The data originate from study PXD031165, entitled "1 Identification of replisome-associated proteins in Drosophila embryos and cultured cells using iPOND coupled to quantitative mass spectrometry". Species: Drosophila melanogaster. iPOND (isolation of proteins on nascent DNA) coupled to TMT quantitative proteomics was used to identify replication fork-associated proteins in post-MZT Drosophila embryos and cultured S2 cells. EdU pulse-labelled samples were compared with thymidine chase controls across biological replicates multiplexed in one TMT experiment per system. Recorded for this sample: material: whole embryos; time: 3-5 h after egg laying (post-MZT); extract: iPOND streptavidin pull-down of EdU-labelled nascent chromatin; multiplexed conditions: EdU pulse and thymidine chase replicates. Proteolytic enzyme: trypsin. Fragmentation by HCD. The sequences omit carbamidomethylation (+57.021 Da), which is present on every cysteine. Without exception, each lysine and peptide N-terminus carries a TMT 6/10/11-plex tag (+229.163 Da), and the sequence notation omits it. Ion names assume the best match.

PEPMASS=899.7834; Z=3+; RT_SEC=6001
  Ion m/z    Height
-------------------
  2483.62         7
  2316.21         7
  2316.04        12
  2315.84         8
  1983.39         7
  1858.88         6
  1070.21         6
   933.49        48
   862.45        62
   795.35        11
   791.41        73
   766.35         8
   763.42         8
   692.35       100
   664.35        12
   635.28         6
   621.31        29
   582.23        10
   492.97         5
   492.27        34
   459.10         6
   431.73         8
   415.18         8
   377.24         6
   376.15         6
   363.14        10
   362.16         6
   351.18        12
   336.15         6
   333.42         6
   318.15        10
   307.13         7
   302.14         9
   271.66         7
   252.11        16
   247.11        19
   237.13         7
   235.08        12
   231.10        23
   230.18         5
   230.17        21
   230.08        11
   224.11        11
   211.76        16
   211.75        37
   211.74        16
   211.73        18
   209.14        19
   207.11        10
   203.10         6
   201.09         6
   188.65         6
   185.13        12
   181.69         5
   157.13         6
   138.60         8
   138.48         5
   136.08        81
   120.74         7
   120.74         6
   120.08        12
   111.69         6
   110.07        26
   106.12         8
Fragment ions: 692.35 (b4) | 136.08 (Imm-Y) | 791.41 (b5) | 862.45 (b6) | 933.49 (b7) | 492.27 (b2) | 621.31 (b3) | 110.07 (Imm-H) | 231.10 (internal-TE) | 230.17 (whole tag) | 209.14 (internal-HV-CO) | 252.11 (internal-NH) | 664.35 (a4) | 185.13 (internal-AI) | 120.08 (Imm-F) | 351.18 (internal-NHV) | 224.11 (internal-NH-CO) | 318.15 (internal-AYT-H2O) | 302.14 (internal-TEA) | 763.42 (a5) | 415.18 (internal-DEAV) | 237.13 (internal-HV) | 377.24 (b1) | 336.15 (internal-AYT) | 157.13 (internal-AI-CO) | 201.09 (internal-EA) | 203.10 (internal-TE-CO)
Call: FDEAVAAYTEAIALDDQNHVLY
Estimated probability: 70%
Competing matches: something else, probability 30%
Observed mass: 2696.328 Da